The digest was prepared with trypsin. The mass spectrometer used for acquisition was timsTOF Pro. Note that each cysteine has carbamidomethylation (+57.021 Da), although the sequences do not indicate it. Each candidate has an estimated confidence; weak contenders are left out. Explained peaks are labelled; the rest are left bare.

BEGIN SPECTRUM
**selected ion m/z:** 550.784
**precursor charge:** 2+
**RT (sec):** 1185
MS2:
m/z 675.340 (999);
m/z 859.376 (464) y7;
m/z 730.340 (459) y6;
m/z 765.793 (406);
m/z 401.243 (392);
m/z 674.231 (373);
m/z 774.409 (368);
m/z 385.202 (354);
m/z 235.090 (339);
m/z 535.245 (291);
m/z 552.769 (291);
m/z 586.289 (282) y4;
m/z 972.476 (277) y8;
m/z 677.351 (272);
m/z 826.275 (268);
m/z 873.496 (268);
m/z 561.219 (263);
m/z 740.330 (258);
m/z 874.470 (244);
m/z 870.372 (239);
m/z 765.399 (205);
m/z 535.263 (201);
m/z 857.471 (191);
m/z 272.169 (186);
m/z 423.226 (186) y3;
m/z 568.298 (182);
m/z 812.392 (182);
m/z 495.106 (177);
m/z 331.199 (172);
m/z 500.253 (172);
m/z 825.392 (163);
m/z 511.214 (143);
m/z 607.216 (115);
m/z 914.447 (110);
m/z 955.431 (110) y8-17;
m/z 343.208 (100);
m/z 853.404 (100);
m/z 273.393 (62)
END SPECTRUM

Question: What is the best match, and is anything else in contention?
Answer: KIESGYFEK
Posterior probability: 99%

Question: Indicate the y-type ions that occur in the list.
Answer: y3, y4, y6, y7 and y8.

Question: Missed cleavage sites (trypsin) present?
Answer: 1, located after K1.

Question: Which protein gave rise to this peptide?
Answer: Alpha-amylase (SAMN05444388_101547, A0A1M5GSG1), residues 83 to 91.